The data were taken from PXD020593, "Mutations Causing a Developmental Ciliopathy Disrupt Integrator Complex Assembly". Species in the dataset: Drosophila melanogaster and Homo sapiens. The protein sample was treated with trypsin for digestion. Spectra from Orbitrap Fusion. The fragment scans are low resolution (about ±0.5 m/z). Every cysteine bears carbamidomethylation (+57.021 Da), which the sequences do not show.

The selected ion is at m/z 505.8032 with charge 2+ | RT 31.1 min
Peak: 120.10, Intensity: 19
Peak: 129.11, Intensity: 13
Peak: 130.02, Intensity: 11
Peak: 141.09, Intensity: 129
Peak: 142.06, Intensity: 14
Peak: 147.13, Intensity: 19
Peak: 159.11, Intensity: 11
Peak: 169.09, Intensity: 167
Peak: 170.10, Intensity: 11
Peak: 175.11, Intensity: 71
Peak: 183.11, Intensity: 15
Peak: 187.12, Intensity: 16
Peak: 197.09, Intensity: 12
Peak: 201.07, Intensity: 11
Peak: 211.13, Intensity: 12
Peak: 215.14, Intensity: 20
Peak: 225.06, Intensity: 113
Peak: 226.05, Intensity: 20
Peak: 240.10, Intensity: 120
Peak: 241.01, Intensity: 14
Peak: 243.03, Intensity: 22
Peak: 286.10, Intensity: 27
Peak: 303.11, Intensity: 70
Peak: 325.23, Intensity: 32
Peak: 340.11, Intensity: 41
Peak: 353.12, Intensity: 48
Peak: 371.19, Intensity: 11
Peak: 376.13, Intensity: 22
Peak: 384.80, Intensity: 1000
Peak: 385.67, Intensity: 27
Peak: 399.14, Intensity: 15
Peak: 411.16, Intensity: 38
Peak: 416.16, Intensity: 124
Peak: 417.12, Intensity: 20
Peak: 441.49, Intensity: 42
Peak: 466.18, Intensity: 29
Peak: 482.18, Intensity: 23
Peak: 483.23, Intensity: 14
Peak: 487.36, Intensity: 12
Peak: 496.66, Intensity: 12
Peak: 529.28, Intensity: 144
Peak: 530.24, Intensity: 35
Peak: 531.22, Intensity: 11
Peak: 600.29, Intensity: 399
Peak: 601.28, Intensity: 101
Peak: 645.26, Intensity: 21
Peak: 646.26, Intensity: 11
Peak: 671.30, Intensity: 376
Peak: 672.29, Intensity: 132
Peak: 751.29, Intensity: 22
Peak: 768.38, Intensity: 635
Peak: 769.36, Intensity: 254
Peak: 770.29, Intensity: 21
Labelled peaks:
| m/z | ion |
|---|---|
| 175.11 | y1 +R |
| 303.11 | y2 +Q |
| 416.16 | y3 +L |
| 529.28 | y4 +L |
| 600.29 | y5 +A |
| 671.30 | y6 +A |
| 768.38 | y7 +P |
| 384.80 | y7^2+ |
| 243.03 | b2 +[Acetyl]-SL |
| 340.11 | b3 +P |
| 411.16 | b4 +A |
| 482.18 | b5 +A |
| 286.10 | y2-17 |
| 751.29 | y7-17 |
| 225.06 | b2-18 |
| 417.12 | y3 isotope |
| 530.24 | y4 isotope |
| 601.28 | y5 isotope |
| 672.29 | y6 isotope |
| 769.36 | y7 isotope |
Top candidate: [Acetyl]-SLPAALLQR
Assignment confidence: 99%
Chemical formula: C45H79N13O13; Calculated mass: 1009.5920 Da; Mass error: -0.2 ppm; Matched intensity: 79%; Taxon: Drosophila melanogaster; Observed mass: 1009.592 Da; Order taken from the database: S1-L2